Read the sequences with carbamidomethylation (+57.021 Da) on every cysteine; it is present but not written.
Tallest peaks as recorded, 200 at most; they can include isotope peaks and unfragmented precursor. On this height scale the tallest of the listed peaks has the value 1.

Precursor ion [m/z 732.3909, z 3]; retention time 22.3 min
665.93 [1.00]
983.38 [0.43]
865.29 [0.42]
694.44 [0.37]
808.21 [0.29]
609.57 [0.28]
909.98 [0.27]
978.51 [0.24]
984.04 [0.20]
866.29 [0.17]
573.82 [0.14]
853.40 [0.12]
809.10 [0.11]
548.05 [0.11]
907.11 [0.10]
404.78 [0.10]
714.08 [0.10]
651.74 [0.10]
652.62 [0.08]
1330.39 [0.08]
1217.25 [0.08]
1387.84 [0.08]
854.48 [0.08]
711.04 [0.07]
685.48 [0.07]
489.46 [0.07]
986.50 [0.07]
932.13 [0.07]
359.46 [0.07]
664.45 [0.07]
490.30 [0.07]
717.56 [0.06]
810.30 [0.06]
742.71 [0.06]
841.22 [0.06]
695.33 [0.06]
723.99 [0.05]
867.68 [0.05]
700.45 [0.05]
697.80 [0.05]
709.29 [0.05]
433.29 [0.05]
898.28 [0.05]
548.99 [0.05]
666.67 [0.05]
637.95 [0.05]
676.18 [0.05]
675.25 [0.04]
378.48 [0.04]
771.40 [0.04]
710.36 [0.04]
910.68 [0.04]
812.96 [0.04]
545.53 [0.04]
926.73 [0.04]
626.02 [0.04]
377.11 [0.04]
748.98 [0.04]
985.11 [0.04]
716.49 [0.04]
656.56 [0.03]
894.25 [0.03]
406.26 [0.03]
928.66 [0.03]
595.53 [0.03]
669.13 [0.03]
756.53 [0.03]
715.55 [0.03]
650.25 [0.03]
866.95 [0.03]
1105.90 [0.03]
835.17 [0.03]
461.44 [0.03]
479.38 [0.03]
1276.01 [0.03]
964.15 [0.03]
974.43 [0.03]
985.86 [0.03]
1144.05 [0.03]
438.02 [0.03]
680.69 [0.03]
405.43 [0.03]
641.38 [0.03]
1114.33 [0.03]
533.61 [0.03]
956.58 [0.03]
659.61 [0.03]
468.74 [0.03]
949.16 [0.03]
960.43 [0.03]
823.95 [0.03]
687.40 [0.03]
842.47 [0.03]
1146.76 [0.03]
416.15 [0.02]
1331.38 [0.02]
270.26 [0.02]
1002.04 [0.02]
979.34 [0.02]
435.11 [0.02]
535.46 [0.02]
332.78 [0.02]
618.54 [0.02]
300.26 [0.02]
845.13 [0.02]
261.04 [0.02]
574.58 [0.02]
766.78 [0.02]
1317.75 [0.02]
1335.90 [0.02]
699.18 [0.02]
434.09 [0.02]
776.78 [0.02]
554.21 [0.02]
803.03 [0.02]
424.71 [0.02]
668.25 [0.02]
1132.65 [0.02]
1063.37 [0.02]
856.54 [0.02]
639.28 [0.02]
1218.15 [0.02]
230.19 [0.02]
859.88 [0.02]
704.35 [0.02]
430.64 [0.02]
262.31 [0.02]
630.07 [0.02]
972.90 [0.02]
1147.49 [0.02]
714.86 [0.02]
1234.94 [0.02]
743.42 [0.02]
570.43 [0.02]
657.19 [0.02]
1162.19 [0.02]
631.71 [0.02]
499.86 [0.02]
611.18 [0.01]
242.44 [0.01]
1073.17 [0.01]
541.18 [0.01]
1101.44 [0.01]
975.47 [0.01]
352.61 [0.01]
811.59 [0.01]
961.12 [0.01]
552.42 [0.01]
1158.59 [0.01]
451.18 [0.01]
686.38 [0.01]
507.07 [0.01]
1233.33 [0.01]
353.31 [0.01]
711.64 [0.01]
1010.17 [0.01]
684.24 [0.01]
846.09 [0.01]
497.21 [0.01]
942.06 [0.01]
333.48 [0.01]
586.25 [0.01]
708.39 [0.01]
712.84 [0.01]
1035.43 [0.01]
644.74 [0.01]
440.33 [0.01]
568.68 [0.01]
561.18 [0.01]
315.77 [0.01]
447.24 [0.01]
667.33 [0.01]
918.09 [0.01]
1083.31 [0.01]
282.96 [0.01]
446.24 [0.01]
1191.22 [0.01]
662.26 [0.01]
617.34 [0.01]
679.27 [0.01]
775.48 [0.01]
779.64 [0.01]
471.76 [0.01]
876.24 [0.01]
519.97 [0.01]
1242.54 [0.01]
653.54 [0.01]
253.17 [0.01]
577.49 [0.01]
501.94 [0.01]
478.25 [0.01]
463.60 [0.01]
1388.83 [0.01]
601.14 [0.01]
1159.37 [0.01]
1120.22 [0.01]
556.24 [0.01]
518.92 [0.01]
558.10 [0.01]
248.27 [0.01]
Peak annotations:
| m/z | ion |
|---|---|
| 665.93 | b13++ |
| 983.38 | y19++ |
| 865.29 | y8 |
| 694.44 | b14++ |
| 808.21 | y7 |
| 609.57 | y12++ or b12++ |
| 909.98 | y18++ |
| 978.51 | b9 or y9 |
| 866.29 | y8 iso1 |
| 573.82 | b11++ |
| 853.40 | y17++ |
| 809.10 | y7 iso1 |
| 548.05 | y5 |
| 907.11 | b8 |
| 404.78 | y7++ |
| 1330.39 | b13 |
| 1217.25 | y12 or b12 |
| 711.04 | y6 |
| 548.99 | y5 iso1 |
| 1331.38 | b13 iso1 |
Candidate: TKFISSDKAPAAIGPYSQGTR (99%)
Mods: none | Chemical formula: C97H155N27O31 | Calculated mass: 2194.1382 Da | Intensity explained: 47% | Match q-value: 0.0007 | From protein: 2-iminobutanoate/2-iminopropanoate deaminase (C8U37_10514, A0A2T5IMY2) | Protein's organism: Trichococcus patagoniensis | Measured neutral mass: 2194.151 Da

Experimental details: The sample material stems from Trichococcus patagoniensis. Experimental condition: strain: DSM 18806T; material: cells; treatment: growth at 0 °C; extract: French press lysate, in-gel tryptic digest; fraction: gel slice d. Digestion protease: trypsin. The spectra come from LTQ Orbitrap, and fragmentation was by CID. Low-resolution MS/MS; allow 0.5 m/z on fragment masses.